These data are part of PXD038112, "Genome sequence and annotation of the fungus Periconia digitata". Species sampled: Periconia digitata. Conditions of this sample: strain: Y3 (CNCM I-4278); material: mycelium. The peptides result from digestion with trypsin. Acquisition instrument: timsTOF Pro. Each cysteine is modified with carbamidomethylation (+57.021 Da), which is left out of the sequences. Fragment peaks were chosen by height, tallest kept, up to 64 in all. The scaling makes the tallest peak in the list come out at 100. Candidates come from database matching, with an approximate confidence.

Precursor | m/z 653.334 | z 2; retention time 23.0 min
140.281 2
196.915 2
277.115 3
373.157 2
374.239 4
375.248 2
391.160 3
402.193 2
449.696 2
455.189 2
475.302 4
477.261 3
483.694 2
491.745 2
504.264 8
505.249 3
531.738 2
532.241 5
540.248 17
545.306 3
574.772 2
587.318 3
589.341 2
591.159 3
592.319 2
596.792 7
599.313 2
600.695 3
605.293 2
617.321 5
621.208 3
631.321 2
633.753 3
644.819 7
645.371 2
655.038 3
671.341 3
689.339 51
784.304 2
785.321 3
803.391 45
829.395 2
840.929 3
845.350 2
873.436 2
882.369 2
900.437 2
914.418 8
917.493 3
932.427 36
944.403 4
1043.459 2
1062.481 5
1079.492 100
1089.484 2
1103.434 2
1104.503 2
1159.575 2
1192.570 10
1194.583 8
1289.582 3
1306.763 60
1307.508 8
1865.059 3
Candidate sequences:
  ILFENPDQTTK [0.99]
PTMs: none
Molecular formula: C58H92N14O20
Monoisotopic mass: 1304.6612 Da
Intensity explained: 64%
Backbone bonds with an ion: 6 of 10
Species: Periconia digitata
Explained peaks:
- 477.261: y4+
- 689.339: y6+
- 803.391: y7+
- 402.193: y7++
- 932.427: y8+
- 1079.492: y9+
- 540.248: y9++
- 1192.570: y10+
- 596.792: y10++
- 374.239: b3+
- 617.321: b5+
- 829.395: b7+
- 671.341: y6-H2O+
- 914.418: y8-H2O+
- 1062.481: y9-NH3+
- 531.738: y9-NH3++
- 599.313: b5-H2O+
- 644.819: precursor-NH3++
- 277.115: FE internal
- 391.160: FEN internal